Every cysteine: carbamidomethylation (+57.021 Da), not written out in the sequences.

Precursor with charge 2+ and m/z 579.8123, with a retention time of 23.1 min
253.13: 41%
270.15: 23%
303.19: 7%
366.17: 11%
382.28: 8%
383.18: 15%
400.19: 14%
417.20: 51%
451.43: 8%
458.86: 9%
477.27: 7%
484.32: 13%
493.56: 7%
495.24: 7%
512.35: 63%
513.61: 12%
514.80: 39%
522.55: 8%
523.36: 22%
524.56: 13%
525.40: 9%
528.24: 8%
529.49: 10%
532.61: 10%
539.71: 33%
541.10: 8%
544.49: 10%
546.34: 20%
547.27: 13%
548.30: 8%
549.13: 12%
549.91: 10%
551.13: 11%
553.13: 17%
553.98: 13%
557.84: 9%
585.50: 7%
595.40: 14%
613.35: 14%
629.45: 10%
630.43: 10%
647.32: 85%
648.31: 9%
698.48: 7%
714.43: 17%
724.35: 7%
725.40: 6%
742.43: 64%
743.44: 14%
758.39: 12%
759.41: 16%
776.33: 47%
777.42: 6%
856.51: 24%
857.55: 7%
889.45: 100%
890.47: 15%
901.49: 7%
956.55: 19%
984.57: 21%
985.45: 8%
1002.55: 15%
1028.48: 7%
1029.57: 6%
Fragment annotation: y2 +QR (303.19), y3 +N (417.20), y4 +E (546.34), y5 +T (647.32), y6 +E (776.33), y7 +L (889.45), y8^2+ +R (523.36), b2 +LR (270.15), b3 +L (383.18), b4 +E (512.35), b5 +T (613.35), b6 +E (742.43), b7 +N (856.51), b8 +Q (984.57), y3-NH3 (400.19), y4-H2O (528.24), y6-H2O (758.39), y8-NH3 (1028.48), b2-NH3 (253.13), b3-NH3 (366.17), b4-NH3 (495.24), b5-H2O (595.40), b6-H2O (724.35), a6 (714.43), a8 (956.55), y5 isotope (648.31), b6 isotope (743.44), y6 isotope (777.42), b7 isotope (857.55), y7 isotope (890.47), b8 isotope (985.45)
Proposed sequence: LRLETENQR
Confidence: 99%
Modifications: none
Molecular formula: C47H83N17O17
Monoisotopic mass: 1157.6153 Da
Error: -4.5 ppm
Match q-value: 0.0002
Order not shown by the fragments: none

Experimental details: Species in the dataset: Mus musculus and Rattus norvegicus. Proteins were digested with trypsin. Ion dissociation was performed by CID. Expect fragment mass errors of up to 0.5 m/z.